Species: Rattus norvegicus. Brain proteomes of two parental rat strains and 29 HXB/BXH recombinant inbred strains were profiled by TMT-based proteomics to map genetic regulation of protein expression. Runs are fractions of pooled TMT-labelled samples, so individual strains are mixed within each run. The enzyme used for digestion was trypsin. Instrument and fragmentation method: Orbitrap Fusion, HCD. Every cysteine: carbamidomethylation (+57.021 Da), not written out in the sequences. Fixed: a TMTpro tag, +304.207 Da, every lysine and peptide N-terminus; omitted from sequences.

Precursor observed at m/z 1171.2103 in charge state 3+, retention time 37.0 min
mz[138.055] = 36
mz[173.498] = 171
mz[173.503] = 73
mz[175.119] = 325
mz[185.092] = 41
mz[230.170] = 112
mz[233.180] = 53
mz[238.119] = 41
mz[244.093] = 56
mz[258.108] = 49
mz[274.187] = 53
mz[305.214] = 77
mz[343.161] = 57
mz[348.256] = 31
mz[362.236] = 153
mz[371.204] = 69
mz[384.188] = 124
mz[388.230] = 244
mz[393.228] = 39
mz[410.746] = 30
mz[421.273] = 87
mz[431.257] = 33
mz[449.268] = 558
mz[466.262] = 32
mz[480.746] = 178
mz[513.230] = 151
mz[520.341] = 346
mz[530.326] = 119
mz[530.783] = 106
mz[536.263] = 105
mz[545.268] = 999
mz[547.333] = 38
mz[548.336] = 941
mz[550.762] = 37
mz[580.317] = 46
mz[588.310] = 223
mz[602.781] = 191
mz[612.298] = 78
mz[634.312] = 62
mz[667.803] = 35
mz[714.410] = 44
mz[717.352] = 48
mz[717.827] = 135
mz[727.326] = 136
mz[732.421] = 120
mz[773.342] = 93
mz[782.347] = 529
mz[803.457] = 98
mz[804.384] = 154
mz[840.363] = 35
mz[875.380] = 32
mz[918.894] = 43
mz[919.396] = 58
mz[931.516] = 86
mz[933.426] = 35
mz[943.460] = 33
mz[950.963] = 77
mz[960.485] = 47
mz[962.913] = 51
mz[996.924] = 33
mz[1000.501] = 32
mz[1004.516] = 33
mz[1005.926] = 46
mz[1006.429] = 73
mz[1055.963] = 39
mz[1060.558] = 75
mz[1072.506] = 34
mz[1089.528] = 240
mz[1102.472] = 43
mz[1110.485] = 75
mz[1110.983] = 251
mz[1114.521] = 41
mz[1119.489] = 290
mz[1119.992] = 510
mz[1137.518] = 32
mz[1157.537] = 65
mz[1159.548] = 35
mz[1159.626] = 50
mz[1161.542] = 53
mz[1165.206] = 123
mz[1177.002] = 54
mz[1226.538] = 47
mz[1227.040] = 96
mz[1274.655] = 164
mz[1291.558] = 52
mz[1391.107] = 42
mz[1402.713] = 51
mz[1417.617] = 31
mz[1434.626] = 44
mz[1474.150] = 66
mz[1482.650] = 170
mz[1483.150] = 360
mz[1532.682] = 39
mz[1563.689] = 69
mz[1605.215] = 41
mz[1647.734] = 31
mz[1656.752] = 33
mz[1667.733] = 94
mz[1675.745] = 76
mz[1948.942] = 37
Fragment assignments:
y1	175.119
y2	274.187
y3	388.230
y5	588.310
y6	717.352
y7	804.384
y8	960.485
y8^2+	480.746
y9	1089.528
y9^2+	545.268
y10^2+	602.781
y12^2+	717.827
y13	1563.689
y13^2+	782.347
y15^2+	875.380
y16^2+	918.894
y18^2+	1005.926
y20^2+	1119.489
y21^2+	1177.002
y22^2+	1226.538
y27^2+	1482.650
b1	362.236
b2	449.268
b3	548.336
b5	732.421
b6	803.457
b7	931.516
b8	1060.558
b9	1159.626
b10	1274.655
b11	1402.713
b17	1948.942
y3-NH3	371.204
y8-NH3	943.460
y9-NH3	1072.506
y9-H2O^2+	536.263
y12-NH3	1417.617
y13-H2O^2+	773.342
y18-H2O^2+	996.924
y20-H2O^2+	1110.485
y20-NH3^2+	1110.983
b2-H2O	431.257
b3-H2O	530.326
b5-H2O	714.410
a2	421.273
a3	520.341
precursor-H2O^3+	1165.206
int(PS)	185.092
int(DQ)	244.093
int(QE)	258.108
int(VDQ)	343.161
int(PSAQ)	384.188
int(PSAQE)	513.230
int(PSAQEV)	612.298
cleaved tag	305.214
y16^2+ iso1	919.396
y18^2+ iso1	1006.429
y20^2+ iso1	1119.992
y22^2+ iso1	1227.040
y27^2+ iso1	1483.150
Best hit: GSVPSAQEVDQVSSSADETEDERSEAENVR (confidence 99%)
Monoisotopic mass: 3510.6155 Da; Precursor error: -1.8 ppm; Explained intensity: 82%; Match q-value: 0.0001; Neutral mass: 3510.609 Da